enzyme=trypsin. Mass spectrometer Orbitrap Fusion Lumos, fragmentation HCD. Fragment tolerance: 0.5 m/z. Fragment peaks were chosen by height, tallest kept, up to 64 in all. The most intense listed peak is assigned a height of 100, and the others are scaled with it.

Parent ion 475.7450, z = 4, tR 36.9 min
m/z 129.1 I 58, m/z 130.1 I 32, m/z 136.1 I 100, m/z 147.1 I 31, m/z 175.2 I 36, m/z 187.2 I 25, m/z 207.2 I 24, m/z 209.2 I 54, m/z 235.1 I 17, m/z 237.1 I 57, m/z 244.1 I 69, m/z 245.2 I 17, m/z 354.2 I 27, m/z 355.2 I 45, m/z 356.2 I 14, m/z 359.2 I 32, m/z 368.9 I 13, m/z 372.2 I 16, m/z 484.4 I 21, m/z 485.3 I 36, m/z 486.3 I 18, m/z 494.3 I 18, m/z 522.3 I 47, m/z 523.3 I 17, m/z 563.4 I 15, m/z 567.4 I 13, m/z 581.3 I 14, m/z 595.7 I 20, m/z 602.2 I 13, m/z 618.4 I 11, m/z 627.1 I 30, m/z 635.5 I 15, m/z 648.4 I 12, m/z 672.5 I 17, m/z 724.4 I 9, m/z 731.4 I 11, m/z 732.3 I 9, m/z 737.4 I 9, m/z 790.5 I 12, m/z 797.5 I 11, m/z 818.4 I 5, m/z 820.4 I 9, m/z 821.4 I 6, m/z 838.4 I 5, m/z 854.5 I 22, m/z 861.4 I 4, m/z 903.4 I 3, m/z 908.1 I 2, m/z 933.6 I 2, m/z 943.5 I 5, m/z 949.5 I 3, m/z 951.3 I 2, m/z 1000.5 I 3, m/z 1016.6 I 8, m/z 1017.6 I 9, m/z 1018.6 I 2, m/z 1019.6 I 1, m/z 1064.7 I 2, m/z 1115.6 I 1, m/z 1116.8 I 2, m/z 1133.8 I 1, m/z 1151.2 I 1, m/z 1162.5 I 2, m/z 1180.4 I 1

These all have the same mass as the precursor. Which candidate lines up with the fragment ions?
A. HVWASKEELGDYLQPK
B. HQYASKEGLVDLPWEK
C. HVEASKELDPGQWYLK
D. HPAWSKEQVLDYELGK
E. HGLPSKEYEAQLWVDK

Option A, HVWASKEELGDYLQPK. Matched b and y ions by option: 14 for A, 4 for B, 7 for C, 8 for D and 5 for E.

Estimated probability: 99%
Peaks accounted for: 129.1 y1-H2O, 136.1 imm. Y, 147.1 y1, 209.2 a2, 237.1 b2, 244.1 y2, 354.2 y3-H2O, 355.2 b6(2+) or y3-NH3, 372.2 y3, 484.4 b8(2+), 485.3 y4, 494.3 b4, 581.3 b5, 627.1 b11(2+), 648.4 y5, 820.4 y7, 838.4 b7, 933.6 y8, 949.5 b8-H2O